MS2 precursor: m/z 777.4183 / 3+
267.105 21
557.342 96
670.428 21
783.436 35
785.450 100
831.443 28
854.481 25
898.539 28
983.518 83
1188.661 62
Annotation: 557.342 is y5, 670.428 is y6, 785.450 is y7, 898.539 is y8, 783.436 is b7, 854.481 is b8, 983.518 is b9
Top candidate: AAREELLAEFGSGTLDLPALTR
Chance of being right: 0.90
Chemical formula: C102H168N28O34
Precursor mass error: +2.3 ppm
Bond coverage: 7 of 21
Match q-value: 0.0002
From protein: Epiplakin (EPPK1, P58107)
Observed mass: 2329.233 Da

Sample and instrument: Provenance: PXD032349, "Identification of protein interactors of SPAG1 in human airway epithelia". The specimen is from Homo sapiens. Digest: trypsin. Peptides were fragmented with HCD and the spectra were recorded on Q Exactive HF.